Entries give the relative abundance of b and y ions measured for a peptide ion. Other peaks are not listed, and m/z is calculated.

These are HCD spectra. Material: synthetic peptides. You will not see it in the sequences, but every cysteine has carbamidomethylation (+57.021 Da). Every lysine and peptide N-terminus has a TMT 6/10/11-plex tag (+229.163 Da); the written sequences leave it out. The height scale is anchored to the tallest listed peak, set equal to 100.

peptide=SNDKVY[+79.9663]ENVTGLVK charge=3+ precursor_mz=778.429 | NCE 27
317.202 8 b1
373.752 2 y5++
376.276 39 y1
431.245 5 b2
452.269 13 b4++
475.344 32 y2
501.803 17 b5++
546.272 44 b3
588.428 10 y3
623.318 17 b6++
645.450 43 y4
687.839 31 b7++
744.860 44 b8++
794.395 100 b9++
844.918 18 b10++
873.429 8 b11++
894.507 38 y11++
929.971 21 b12++
952.021 2 y12++
959.609 7 y7
979.505 14 b13++
1009.042 3 y13++

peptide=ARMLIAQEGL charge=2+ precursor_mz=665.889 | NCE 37
132.102 26 y1
189.123 31 y2
301.207 3 b1
318.166 5 y3
407.762 25 b5++
443.281 40 b6++
446.225 2 y4
457.308 6 b2
507.310 100 b7++
571.831 85 b8++
588.349 5 b3
600.342 54 b9++
701.433 14 b4
814.517 20 b5
885.554 28 b6
1013.613 20 b7
1030.571 2 y9
1142.655 6 b8
1199.677 5 b9

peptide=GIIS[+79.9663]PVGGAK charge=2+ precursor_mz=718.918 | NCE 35
287.192 45 b1
376.276 48 y1
400.276 74 b2
447.313 12 y2
504.334 18 y3
513.360 33 b3
561.356 59 y4
660.424 11 y5
757.477 100 y6
924.475 3 y7

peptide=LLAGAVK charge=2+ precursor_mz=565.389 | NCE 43
343.254 100 b1
376.276 64 y1
456.338 57 b2
475.344 29 y2
527.375 29 b3
546.381 13 y3
584.397 28 b4
603.403 39 y4
655.434 35 b5
674.440 43 y5
754.502 15 b6
787.524 39 y6

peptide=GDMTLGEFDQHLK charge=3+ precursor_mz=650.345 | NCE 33
287.192 1 b1
313.713 51 y3++
376.276 88 y1
377.742 12 y4++
402.219 13 b2
435.256 13 y5++
489.360 100 y2
508.790 21 y6++
533.259 7 b3
573.311 3 y7++
601.822 6 y8++
626.419 42 y3
634.307 24 b4
658.364 2 y9++
730.838 21 b11++
747.391 22 b5
754.477 8 y4
774.408 4 y11++
787.380 7 b12++
804.412 19 b6
869.504 9 y5
933.455 36 b7
1016.573 3 y6
1080.523 6 b8
1195.550 27 b9
1202.637 2 y8
1323.609 14 b10

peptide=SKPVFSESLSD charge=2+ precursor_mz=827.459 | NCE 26
221.077 4 y2
317.202 1 b1
334.161 1 y3
421.193 1 y4
509.328 9 b5++
550.235 1 y5
552.845 7 b6++
617.366 33 b7++
660.882 76 b8++
674.460 11 b2
717.424 100 b9++
760.940 79 b10++
784.336 2 y7
870.581 7 b4
980.457 6 y9
1017.650 7 b5
1104.682 3 b6
1233.724 7 b7
1320.756 6 b8
1337.715 2 y10
1433.840 2 b9

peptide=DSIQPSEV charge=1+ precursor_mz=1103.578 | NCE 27
345.197 8 b1
431.214 5 y4
432.229 7 b2
545.313 24 b3
559.272 3 y5
673.372 100 b4
770.425 3 b5
857.457 5 b6
986.499 14 b7

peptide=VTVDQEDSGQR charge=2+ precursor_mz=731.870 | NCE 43
175.119 47 y1
303.178 4 y2
329.239 47 b1
360.199 8 y3
430.286 30 b2
447.231 100 y4
529.355 13 b3
562.258 11 y5
644.382 30 b4
691.301 2 y6
772.440 6 b5
819.359 22 y7
901.483 3 b6
934.386 4 y8
1016.510 8 b7
1033.454 3 y9
1134.502 8 y10
1160.563 1 b9

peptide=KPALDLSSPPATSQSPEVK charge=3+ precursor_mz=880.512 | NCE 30
351.223 2 y4++
376.276 16 y1
475.344 4 y2
492.318 17 b5++
548.860 6 b6++
587.428 12 b1
592.376 9 b7++
635.892 25 b8++
636.854 5 y10++
684.419 8 b9++
685.380 100 y11++
701.440 29 y4
728.896 4 y12++
768.464 7 b11++
788.472 17 y5
818.987 4 b12++
916.530 6 y6
970.049 7 b15++
983.629 6 b5
1003.562 12 y7
1104.610 10 y8
1183.745 4 b7
1270.777 29 b8
1272.700 15 y10
1369.752 11 y11

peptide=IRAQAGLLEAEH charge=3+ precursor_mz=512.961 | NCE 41
156.077 100 y1
285.119 8 y2
343.254 2 b1
356.156 11 y3
385.248 1 b5++
413.758 8 b6++
470.301 22 b7++
485.199 5 y4
526.843 18 b8++
570.393 2 b3
591.364 28 b9++
598.283 4 y5
626.882 5 b10++
691.404 2 b11++
768.389 1 y7
826.510 3 b6
839.426 2 y8
939.594 6 b7
1052.678 1 b8
1181.720 2 b9